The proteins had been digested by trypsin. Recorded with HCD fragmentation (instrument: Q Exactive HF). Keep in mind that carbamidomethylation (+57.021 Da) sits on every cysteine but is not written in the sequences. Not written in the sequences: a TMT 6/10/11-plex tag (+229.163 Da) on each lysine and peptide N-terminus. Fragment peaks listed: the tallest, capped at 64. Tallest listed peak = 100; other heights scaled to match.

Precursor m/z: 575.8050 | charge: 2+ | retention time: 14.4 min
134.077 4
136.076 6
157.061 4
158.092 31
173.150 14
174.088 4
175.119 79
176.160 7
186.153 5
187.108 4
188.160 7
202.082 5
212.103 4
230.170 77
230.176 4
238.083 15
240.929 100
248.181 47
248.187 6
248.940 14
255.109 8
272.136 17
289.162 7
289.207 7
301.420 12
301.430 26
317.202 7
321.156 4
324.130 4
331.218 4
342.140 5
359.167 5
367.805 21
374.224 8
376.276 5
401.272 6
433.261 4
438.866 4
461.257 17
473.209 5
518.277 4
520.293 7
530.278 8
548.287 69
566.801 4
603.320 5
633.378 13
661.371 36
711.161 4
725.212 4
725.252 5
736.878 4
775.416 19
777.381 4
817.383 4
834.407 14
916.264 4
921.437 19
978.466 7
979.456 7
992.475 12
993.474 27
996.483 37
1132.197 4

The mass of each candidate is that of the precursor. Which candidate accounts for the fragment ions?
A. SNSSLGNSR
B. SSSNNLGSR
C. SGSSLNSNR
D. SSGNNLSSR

Candidate C, SGSSLNSNR.

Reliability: 99%
Explained peaks: 158.092 = y1-NH3, 175.119 = y1, 230.170 = tag ion, 272.136 = y2-NH3, 289.162 = y2, 289.207 = a1, 317.202 = b1, 359.167 = y3-NH3, 374.224 = b2, 433.261 = a3, 461.257 = b3, 473.209 = y4-NH3, 520.293 = a4, 530.278 = b4-H2O, 548.287 = b4, 566.801 = parent-H2O^2, 603.320 = y5, 633.378 = a5, 661.371 = b5, 775.416 = b6, 777.381 = y7, 817.383 = y8-NH3, 834.407 = y8